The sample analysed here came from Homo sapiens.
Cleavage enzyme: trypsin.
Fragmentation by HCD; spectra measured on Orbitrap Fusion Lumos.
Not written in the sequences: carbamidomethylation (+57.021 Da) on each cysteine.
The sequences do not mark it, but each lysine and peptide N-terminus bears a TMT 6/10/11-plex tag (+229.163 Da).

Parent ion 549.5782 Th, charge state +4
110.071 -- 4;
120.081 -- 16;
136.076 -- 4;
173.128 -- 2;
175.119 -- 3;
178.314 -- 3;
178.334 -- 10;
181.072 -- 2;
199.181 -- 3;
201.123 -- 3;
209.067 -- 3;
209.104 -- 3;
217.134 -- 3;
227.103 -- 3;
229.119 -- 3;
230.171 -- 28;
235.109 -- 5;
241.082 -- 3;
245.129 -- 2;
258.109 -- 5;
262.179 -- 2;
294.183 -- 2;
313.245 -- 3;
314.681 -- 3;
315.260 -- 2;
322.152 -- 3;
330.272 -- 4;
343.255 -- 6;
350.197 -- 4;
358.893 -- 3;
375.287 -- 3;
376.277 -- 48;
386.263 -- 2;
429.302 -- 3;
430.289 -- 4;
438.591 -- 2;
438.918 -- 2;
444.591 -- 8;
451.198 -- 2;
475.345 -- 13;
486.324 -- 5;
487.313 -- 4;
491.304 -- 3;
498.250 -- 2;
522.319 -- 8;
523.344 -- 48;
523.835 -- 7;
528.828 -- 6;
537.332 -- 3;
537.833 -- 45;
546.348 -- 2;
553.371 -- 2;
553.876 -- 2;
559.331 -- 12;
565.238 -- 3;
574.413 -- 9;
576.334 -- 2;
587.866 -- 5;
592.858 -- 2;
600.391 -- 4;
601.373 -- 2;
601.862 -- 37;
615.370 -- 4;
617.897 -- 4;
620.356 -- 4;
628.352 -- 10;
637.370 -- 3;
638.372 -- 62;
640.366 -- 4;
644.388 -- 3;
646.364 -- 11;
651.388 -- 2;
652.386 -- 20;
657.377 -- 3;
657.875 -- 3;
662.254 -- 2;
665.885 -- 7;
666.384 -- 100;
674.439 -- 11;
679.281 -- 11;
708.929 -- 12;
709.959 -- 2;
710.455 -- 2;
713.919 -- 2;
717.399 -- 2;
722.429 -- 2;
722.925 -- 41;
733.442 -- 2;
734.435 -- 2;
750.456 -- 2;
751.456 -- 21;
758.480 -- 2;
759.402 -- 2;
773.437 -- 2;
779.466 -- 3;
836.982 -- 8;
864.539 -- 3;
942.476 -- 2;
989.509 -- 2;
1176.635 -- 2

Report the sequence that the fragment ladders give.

Precursor record: m/z 549.5782 | charge 4+ | neutral mass 2194.284 Da.

Take water plus a proton (19.018) as the start and read the y series from the C-terminus:
y1 376.277: +357.259 = K(+229.16)
y2 523.344: +147.067 = F
y3 638.372: +115.028 = D
y4 751.456: +113.084 = L/I
y5 864.539: +113.083 = L/I
Remainder from the last y ion to MH+: 1330.75 = unidentified residues

Reading the b ions from the N-terminus, with a proton (1.007) as the start:
b1 343.255: +342.248 = L/I with the terminal +229.16
b2 430.289: +87.034 = S
b3 559.331: +129.042 = E
b4 646.364: +87.033 = S
b5 717.399: +71.035 = A

From b 717.399, y 864.539 and the neutral mass: 614.36 = unidentified residues

Partial sequence: LSESA<614.36>LLDFK. Each L may be isoleucine.

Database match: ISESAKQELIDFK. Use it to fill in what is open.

The gap of 614.36 is K[+229.1629]QE, calculated 614.359.
Total: 2194.282 Da calculated, 2194.284 Da from the precursor.

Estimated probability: 0.99
Labelled peaks:
666.384: b(8) 2+
638.372: y(3)
523.344: y(2)
376.277: y(1)
537.833: b(6) 2+
722.925: b(9) 2+
601.862: b(7) 2+
230.171: intact tag
751.456: y(4)
120.081: Imm-F
559.331: b(3)
646.364: b(4)
628.352: b(4)-H2O
836.982: b(11) 2+
528.828: b(6)-H2O 2+
343.255: b(1)
486.324: internal-KQ
258.109: internal-QE
615.370: internal-KQE
430.289: b(2)
620.356: y(3)-H2O
779.466: b(10) 2+
657.875: b(8)-NH3 2+
864.539: y(5)
201.123: internal-ID-CO
229.119: internal-ID
657.377: b(8)-H2O 2+
429.302: internal-AK
717.399: b(5)
592.858: b(7)-H2O 2+
733.442: y(4)-H2O
713.919: b(9)-H2O 2+
734.435: y(4)-NH3
315.260: a(1)
262.179: y(2) 2+